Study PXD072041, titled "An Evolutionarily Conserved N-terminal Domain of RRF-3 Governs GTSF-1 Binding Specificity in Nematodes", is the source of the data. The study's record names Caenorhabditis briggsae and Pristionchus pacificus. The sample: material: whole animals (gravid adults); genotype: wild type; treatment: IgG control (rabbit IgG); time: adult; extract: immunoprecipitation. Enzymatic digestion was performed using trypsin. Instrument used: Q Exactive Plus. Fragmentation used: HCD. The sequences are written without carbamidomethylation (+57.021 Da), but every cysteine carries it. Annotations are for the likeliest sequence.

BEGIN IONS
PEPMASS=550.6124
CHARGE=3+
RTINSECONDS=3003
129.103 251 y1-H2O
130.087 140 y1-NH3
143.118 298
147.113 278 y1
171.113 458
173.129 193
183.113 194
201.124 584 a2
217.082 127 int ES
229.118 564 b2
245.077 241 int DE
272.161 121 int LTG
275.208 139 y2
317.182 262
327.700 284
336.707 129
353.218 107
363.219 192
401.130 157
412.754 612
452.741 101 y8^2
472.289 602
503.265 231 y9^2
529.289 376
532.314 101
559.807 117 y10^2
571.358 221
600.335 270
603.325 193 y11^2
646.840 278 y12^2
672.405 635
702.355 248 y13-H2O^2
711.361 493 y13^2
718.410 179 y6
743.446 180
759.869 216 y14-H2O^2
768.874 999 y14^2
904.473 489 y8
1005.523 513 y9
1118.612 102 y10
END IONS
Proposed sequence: IDESSLTGESDQIKK - 99%
Modified residues: none; Formula: C68H116N18O29; Precursor error: -0.1 ppm; Explained intensity: 56%; Backbone bonds with an ion: 10 of 14; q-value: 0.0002; Protein match: Calcium-transporting ATPase (WBGene00203721, A0A2A6CBV6); Species: Pristionchus pacificus; Stretches of unproven order: G8-E9, S10-I13